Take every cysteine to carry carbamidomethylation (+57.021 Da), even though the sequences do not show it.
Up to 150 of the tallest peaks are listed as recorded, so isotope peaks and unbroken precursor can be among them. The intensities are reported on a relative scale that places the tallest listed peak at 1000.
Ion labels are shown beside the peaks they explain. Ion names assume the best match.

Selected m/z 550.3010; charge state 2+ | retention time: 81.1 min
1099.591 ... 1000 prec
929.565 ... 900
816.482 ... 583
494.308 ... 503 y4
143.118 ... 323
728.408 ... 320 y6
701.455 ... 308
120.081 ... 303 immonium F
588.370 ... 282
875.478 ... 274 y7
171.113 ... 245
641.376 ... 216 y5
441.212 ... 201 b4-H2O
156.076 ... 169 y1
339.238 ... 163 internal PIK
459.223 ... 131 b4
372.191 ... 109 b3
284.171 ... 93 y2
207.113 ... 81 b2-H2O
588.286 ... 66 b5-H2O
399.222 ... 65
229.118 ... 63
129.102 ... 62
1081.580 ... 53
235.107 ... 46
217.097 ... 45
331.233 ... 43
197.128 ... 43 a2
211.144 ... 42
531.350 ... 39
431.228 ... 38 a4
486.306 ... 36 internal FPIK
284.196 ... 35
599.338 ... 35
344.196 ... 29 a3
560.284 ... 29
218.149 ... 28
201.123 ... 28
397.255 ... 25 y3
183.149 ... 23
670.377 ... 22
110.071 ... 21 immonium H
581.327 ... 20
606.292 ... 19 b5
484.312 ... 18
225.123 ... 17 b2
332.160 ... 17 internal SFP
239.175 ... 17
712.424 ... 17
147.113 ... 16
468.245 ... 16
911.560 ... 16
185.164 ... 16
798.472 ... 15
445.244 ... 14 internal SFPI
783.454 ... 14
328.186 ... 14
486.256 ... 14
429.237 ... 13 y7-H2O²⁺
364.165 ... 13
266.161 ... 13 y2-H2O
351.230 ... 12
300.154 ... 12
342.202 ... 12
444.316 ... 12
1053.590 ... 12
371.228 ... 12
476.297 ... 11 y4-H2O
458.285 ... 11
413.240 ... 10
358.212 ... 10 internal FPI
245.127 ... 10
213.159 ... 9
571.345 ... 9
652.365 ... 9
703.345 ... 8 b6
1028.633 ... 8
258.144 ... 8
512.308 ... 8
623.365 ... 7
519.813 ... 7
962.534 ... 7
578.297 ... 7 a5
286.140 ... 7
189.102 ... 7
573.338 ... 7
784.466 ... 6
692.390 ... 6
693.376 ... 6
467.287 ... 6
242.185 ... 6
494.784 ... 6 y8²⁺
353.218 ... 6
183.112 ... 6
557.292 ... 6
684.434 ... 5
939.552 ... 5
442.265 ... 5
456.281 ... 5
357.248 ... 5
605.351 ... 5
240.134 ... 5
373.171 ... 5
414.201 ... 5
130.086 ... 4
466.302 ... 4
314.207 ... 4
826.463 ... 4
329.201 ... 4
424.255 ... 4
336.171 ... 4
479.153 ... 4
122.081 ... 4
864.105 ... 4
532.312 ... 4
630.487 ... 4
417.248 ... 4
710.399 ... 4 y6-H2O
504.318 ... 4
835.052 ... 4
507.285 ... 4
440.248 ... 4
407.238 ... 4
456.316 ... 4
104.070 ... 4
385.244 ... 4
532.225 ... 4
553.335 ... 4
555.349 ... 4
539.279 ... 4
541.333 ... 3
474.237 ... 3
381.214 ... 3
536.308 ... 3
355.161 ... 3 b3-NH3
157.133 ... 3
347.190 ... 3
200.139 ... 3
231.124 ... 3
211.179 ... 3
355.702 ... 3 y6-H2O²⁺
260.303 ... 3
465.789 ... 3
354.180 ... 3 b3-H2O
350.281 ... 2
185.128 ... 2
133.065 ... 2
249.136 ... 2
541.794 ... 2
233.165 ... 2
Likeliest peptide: [-17.0265]-QLFSFPIKH (confidence 99%)
PTMs: cyclisation to pyroglutamate on the N-terminus
Elemental formula: C55H78N12O12
Calculated mass: 1098.5862 Da
Precursor mass error: +1.1 ppm
Cleavages seen: 8 of 8
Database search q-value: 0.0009
Observed mass: 1098.587 Da
Residues the ladder does not order: none

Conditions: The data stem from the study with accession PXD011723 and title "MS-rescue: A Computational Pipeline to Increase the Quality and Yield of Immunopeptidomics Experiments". The origin of the sample is Homo sapiens. Sample conditions: strain: Jurkat; material: cells; health: T-cell acute lymphoblastic leukemia; treatment: lysis with Triton X-100; dose: 0.113% (w/v); detergent concentration: high relative to critical micelle concentration; extract: HLA class I immunoprecipitation (W6/32); fraction: pooled even fractions. Sample preparation did not include digestion with a protease. The mass spectrometer was Orbitrap Fusion Lumos.